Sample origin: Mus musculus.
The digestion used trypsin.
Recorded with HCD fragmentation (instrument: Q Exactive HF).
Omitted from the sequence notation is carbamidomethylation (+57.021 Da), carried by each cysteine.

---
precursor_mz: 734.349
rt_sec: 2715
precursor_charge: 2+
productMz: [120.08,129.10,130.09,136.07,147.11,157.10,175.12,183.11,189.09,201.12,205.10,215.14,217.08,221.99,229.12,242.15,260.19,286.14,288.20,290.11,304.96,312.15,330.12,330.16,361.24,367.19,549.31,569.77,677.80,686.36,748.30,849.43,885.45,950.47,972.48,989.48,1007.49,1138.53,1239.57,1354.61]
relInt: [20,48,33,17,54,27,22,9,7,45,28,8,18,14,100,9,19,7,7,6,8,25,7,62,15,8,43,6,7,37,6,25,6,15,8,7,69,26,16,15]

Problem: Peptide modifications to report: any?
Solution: No reportable modification.

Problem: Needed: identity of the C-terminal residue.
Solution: That is lysine (K).

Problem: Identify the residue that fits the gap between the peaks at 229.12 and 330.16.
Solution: Gap of 101.04 observed, consistent with residue mass 101.05 for threonine (T).

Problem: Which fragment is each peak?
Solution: 147.11 y1, 260.19 y2, 361.24 y3, 549.31 y5, 686.36 y6, 849.43 y7, 950.47 y8, 1007.49 y9, 1138.53 y10, 569.77 y10++, 1239.57 y11, 1354.61 y12, 677.80 y12++, 229.12 b2, 330.16 b3, 129.10 y1-H2O, 130.09 y1-NH3, 989.48 y9-H2O, 312.15 b3-H2O, 201.12 a2, 189.09 internal DT-CO, 215.14 internal TL, 217.08 internal DT, 290.11 internal TMG, 136.07 Imm-Y

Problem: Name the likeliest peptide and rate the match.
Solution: IDTMGTYHGMTLK - confident, 99%